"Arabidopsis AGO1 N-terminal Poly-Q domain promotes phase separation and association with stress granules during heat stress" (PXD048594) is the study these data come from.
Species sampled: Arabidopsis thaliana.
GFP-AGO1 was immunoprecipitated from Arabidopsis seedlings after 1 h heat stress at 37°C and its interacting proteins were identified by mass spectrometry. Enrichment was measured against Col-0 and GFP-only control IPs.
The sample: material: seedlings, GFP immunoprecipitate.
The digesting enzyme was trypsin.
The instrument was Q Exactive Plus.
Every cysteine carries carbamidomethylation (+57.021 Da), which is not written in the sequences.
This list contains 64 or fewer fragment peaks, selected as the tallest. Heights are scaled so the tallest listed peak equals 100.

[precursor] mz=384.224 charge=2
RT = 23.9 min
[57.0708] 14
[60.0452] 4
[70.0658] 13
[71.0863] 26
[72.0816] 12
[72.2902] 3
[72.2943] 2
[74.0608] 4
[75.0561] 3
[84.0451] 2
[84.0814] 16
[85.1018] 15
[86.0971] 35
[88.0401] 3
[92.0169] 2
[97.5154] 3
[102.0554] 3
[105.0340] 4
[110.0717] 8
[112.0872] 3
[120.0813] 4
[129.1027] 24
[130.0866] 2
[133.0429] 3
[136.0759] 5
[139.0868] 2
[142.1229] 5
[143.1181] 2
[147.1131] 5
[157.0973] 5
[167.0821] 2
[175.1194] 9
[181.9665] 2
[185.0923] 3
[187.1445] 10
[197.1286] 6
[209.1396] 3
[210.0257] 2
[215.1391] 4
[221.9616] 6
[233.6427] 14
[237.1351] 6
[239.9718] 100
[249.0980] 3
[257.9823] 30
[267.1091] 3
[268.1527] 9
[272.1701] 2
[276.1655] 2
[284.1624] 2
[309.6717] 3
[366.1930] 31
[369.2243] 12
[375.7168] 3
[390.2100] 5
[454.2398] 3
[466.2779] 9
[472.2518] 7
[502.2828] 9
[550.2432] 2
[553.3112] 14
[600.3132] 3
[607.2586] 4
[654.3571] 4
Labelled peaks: 175.1194 is y1, 272.1701 is y2, 369.2243 is y3, 466.2779 is y4, 233.6427 is y4++, 553.3112 is y5, 654.3571 is y6, 215.1391 is b2, 268.1527 is y5-H2O++, 197.1286 is b2-H2O, 284.1624 is b3-H2O, 187.1445 is a2, 60.0452 is immonium S, 70.0658 is immonium P, 74.0608 is immonium T, 86.0971 is immonium L/I, 112.0872 is immonium R-NH3
Candidate sequences:
1) LTSPPPR	near certain
PTMs: none
Molecular formula: C34H58N10O10
Theoretical neutral mass: 766.4337 Da
Share of listed intensity explained: 27%
Backbone bonds with an ion: 6 of 6
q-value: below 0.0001
Order not shown by the fragments: none